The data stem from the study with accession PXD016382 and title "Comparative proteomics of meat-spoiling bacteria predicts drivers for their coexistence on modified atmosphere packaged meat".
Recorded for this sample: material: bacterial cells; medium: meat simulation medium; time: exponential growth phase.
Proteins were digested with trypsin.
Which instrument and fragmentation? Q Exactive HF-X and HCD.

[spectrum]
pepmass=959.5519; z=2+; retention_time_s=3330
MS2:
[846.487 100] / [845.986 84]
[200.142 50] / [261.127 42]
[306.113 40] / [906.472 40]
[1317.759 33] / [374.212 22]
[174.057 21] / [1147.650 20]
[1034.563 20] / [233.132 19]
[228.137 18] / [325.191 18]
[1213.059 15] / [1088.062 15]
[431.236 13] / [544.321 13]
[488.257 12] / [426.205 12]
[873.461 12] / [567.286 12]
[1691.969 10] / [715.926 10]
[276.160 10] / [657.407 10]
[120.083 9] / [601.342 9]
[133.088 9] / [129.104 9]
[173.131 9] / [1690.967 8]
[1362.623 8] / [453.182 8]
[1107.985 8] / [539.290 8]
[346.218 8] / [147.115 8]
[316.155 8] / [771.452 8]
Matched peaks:
| m/z | ion |
|---|---|
| 147.12 | y1 |
| 276.16 | y2 |
| 567.29 | y4 |
| 906.47 | y7 |
| 1034.56 | y8 |
| 1147.65 | y9 |
| 1317.76 | y11 |
| 715.93 | y12^2 |
| 1690.97 | y14 |
| 845.99 | y14^2 |
| 228.14 | b2 |
| 325.19 | b3 |
| 488.26 | b4 |
| 601.34 | b5 |
| 771.45 | b7 |
| 129.10 | y1-18 |
| 200.14 | a2 |
| 233.13 | internal PY-28 |
| 261.13 | internal PY |
| 374.21 | internal LPY |
| 431.24 | internal PYIG |
| 544.32 | internal PYIGI |
| 657.41 | internal PYIGIL |
| 846.49 | y14^2 iso1 |
| 1691.97 | y14 iso1 |
Putative IDs:
#1 NLPYIGILKPEIYQEK, probability 99%
Monoisotopic mass: 1917.0612 Da
Mass error: +14.6 ppm
Intensity explained: 76%
Bonds covered: 10 of 15
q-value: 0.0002
Neutral mass: 1917.089 Da